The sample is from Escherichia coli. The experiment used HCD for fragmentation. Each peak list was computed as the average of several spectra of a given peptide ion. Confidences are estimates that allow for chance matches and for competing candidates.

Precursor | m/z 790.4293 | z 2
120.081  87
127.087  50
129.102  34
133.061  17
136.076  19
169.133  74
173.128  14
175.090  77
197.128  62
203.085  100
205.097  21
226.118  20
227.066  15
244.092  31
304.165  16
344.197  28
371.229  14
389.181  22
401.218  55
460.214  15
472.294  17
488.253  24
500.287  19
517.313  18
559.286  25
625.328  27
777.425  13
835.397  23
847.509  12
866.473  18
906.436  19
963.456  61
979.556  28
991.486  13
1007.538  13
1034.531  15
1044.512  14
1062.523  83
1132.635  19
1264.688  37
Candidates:
1. AMLN[Deamidated]GILLQHLLEN | 99%
PTMs: deamidation on N4; Formula: C70H118N18O21S; Intensity explained: 28%; Bond coverage: 6 of 13; Protein: DNA-binding transcriptional dual regulator NagC (nagC, P0AF20); Position in protein: 393-406; Organism: Escherichia coli; Residues whose order the peaks leave open: A1-M2, N4-I6, L8-Q9, H10-E13
Fragment matches: b2 (203.085), a2 (175.090), y11 (1264.688), y2-H2O (244.092), y8 (979.556), y5 (625.328), y10-NH3 (1132.635), y7 (866.473), y1 (133.061)